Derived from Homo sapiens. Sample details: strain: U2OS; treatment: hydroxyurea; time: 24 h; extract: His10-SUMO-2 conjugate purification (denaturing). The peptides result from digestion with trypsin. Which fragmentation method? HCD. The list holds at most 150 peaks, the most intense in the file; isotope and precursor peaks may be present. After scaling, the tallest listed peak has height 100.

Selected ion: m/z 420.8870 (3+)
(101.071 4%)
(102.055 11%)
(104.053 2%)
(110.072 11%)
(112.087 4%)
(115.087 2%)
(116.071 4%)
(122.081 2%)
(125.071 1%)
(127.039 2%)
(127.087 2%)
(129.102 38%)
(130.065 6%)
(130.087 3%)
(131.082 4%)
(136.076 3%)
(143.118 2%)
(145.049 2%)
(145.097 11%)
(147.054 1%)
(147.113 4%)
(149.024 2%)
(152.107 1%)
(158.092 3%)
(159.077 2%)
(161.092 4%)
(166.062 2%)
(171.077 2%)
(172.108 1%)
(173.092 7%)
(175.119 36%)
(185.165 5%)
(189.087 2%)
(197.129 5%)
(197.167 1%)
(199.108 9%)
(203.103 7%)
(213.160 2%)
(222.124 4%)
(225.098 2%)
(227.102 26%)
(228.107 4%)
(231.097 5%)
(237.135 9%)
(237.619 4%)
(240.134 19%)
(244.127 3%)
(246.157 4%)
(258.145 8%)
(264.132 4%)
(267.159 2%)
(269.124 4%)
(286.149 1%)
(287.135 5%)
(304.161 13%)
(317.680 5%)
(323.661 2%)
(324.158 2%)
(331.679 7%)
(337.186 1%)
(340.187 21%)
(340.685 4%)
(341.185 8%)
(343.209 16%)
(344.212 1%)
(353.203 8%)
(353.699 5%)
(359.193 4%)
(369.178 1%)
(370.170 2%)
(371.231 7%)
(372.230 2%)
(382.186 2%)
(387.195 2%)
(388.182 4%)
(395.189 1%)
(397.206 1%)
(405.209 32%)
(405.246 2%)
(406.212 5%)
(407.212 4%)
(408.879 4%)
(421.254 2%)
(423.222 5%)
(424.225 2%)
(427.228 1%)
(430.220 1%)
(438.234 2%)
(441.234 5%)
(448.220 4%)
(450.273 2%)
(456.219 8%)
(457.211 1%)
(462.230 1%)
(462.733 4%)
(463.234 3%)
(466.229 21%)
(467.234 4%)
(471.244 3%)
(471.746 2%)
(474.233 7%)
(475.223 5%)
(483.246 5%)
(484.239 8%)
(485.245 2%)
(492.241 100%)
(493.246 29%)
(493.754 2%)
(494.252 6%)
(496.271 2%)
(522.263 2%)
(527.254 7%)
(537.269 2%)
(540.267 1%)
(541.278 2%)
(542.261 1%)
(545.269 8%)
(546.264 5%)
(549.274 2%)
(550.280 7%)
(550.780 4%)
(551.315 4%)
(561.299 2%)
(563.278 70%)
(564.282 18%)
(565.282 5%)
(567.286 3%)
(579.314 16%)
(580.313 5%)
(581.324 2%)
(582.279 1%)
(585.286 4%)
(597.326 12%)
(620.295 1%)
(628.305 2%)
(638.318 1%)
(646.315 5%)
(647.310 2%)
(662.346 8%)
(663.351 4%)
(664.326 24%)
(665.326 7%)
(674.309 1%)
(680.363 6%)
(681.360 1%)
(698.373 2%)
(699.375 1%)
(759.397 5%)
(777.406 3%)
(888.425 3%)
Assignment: EKPELTASTER (99%)
Monoisotopic mass: 1259.6357 Da
Precursor error: +2.7 ppm
Share of listed intensity explained: 64%
Cleavages seen: 8 of 10
Residues the ladder does not order: E1-K2, P3-E4
Peak annotations: 175.119 (y1) | 304.161 (y2) | 405.209 (y3) | 492.241 (y4) | 563.278 (y5) | 664.326 (y6) | 777.406 (y7) | 258.145 (b2) | 484.239 (b4) | 597.326 (b5) | 698.373 (b6) | 158.092 (y1-NH3) | 286.149 (y2-H2O) | 287.135 (y2-NH3) | 387.195 (y3-H2O) | 388.182 (y3-NH3) | 474.233 (y4-H2O) | 237.619 (y4-H2O²⁺) | 545.269 (y5-H2O) | 646.315 (y6-H2O) | 323.661 (y6-H2O²⁺) | 759.397 (y7-H2O) | 240.134 (b2-H2O) | 337.186 (b3-H2O) | 466.229 (b4-H2O) | 579.314 (b5-H2O) | 680.363 (b6-H2O) | 102.055 (a1) | 131.082 (internal-AS-CO) | 145.097 (internal-TA-CO) | 159.077 (internal-AS) | 161.092 (internal-ST-CO) | 171.077 (internal-ST-H2O) | 173.092 (internal-TA) | 189.087 (internal-ST) | 199.108 (internal-PE-CO) | 203.103 (internal-TE-CO) | 227.102 (internal-PE) | 231.097 (internal-TE) | 340.187 (internal-PEL) | 441.234 (internal-PELT) | 112.087 (imm(R-NH3)) | 228.107 (internal-PE M+1) | 406.212 (y3 M+1) | 467.234 (b4-H2O M+1) | 485.245 (b4 M+1) | 493.246 (y4 M+1) | 494.252 (y4 M+2) | 564.282 (y5 M+1) | 565.282 (y5 M+2) | 580.313 (b5-H2O M+1) | 665.326 (y6 M+1) | 681.360 (b6-H2O M+1) | 699.375 (b6 M+1)